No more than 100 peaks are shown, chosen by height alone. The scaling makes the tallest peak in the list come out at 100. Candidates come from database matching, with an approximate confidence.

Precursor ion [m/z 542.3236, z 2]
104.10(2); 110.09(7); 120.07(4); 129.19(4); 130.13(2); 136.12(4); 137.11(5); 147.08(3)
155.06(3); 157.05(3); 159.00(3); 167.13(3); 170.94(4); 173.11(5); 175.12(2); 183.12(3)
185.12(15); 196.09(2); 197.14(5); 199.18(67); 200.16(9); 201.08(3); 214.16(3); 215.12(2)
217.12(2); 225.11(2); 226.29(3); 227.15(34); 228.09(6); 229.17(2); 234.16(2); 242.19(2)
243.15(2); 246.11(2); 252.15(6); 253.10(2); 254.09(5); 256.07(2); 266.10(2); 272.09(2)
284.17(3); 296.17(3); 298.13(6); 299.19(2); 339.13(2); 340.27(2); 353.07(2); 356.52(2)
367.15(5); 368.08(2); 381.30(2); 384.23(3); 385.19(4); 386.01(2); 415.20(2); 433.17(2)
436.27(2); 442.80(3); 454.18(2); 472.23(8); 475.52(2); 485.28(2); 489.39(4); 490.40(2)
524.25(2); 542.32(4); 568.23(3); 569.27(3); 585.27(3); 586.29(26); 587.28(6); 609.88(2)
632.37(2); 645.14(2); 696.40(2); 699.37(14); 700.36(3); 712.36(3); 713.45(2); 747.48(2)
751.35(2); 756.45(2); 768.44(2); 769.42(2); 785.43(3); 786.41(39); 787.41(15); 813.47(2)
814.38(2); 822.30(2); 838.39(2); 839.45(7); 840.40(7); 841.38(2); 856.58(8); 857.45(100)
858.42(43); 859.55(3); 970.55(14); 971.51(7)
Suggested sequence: LLASINSTVR(+10.01) (near certain)
Intensity explained: 64% | Backbone bonds with an ion: 7 of 9 | Protein: DNA damage-binding protein 1 (DDB1, Q16531) | Species: Homo sapiens | Residues the ladder does not order: S4-I5, S7-T8
Assigned peaks: y1-H2O+ (167.13) | y1+ (185.12) | a2+ (199.18) | b2+ (227.15) | y2+ (284.17) | b3+ (298.13) | y4+ (472.23) | y5-H2O+ (568.23) | y5+ (586.29) | y5+ isotope (587.28) | y6+ or b7+ (699.37) | y7-H2O+ (768.44) | y7+ (786.41) | y7+ isotope (787.41) | y8-H2O+ (839.45) | y8+ (857.45) | y8+ isotope (858.42) | y9+ (970.55) | y9+ isotope (971.51)

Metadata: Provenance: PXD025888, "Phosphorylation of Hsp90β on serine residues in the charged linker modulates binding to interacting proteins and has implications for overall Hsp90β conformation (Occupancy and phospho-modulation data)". The sample was prepared from Homo sapiens. Instrument | Orbitrap Fusion. Fragment m/z values are accurate only to about 0.5.